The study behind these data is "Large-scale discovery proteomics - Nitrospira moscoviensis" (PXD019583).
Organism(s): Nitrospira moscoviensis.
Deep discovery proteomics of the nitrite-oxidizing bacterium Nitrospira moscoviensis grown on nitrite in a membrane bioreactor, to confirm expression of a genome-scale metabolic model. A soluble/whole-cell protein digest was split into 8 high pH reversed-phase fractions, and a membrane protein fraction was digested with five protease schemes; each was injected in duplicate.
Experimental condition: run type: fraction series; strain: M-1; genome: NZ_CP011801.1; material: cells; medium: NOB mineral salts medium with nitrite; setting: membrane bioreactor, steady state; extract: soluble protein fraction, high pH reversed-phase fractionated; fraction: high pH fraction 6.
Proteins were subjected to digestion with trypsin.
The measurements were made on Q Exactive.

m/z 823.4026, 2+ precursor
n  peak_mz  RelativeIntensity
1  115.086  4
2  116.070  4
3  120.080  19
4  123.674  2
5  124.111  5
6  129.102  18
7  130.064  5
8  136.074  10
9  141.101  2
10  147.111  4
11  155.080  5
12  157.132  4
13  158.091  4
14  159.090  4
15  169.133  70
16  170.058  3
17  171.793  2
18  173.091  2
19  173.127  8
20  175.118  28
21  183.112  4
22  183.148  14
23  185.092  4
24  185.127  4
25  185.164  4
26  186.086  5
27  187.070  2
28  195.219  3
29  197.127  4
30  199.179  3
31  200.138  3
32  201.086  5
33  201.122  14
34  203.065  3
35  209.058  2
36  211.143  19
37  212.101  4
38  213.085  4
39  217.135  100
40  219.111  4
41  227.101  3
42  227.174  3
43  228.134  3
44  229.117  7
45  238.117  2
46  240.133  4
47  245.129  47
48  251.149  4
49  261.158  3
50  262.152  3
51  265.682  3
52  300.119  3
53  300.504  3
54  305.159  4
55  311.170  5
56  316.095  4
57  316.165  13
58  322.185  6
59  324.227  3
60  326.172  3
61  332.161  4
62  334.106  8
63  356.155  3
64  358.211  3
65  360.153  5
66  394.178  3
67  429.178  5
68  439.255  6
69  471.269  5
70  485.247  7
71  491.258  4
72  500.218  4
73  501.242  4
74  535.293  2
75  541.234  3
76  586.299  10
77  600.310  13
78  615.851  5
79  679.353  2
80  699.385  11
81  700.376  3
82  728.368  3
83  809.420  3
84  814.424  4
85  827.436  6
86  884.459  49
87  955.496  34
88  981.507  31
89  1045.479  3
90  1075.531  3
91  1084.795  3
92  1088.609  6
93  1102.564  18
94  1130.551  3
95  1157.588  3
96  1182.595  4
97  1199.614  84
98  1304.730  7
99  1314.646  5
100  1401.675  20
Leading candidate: IMSDPFAGQLTYFR
How sure: 99%
Modified residues: none
Chemical formula: C76H112N18O21S
Intensity explained: 59%
Bond coverage: 12 of 13
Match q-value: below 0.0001
Observed mass: 1644.791 Da
Labelled peaks: 217.135: a2, 1199.614: y10, 884.459: y7, 245.129: b2, 955.496: y8, 175.118: y1, 1401.675: y12, 120.080: Imm-F, 1102.564: y9, 316.165: internal PFA, 600.310: y10^2, 699.385: y5, 586.299: y4, 136.074: Imm-Y, 334.106: internal MSD, 485.247: y3, 322.185: y2, 827.436: y6, 360.153: internal DPF, 186.086: internal GQ, 1314.646: y11, 429.178: b4-18, 316.095: internal MSD-18, 213.085: internal DP, 1182.595: y10-17, 158.091: y1-17, 332.161: b3, 305.159: y2-17, 501.242: internal PFAGQ, 185.092: internal DP-28, 219.111: internal FA, 300.119: internal SDP, 203.065: internal SD, 809.420: y6-18